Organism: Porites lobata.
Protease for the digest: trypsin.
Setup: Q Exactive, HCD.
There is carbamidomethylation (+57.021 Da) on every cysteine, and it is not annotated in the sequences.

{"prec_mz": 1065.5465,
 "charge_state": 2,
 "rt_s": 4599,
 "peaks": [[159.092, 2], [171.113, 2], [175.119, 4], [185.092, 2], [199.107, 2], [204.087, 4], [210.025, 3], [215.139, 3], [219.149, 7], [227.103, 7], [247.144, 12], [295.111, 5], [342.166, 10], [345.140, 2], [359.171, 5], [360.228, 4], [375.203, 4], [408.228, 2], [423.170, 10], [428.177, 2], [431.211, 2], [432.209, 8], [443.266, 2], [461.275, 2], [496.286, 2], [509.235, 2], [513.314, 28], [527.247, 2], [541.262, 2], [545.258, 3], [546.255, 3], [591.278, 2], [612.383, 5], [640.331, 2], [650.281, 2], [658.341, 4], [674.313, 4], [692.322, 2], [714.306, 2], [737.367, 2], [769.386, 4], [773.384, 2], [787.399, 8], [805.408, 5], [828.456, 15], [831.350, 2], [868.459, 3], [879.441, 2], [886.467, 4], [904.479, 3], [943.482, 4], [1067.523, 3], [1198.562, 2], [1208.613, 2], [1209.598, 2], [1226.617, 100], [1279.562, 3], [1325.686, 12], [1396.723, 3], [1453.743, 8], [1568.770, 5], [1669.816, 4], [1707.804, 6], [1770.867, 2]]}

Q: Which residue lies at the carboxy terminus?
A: Arginine, R.

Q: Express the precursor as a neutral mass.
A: 2129.078 Da. Working: subtract the proton mass 1.00728 from the m/z, then multiply by 2.

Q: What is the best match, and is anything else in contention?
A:
1) FVLTTDGAVPWDSEVPGAIR	99%

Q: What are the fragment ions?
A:
159.092: W immonium
171.113: internal AV
175.119: y1
215.139: internal LT
219.149: a2
247.144: b2
345.140: internal TDGA
360.228: b3
431.211: internal LTTD
443.266: b4-H2O
461.275: b4
496.286: y5-NH3
513.314: y5
612.383: y6
714.306: internal PWDSEV
787.399: b8-H2O
805.408: b8
828.456: y8
886.467: b9-H2O
904.479: b9
943.482: y9
1208.613: y11-H2O
1209.598: y11-NH3
1226.617: y11
1325.686: y12
1396.723: y13
1453.743: y14
1568.770: y15
1669.816: y16
1770.867: y17

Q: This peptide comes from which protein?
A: Protein OSCP1 (PLOB_00006322, A0ABN8QHV3), residues 875 to 894.

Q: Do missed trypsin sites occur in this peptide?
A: It has none.

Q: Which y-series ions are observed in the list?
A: y1, y5, y6, y8, y9, y11, y12, y13, y14, y15, y16 and y17.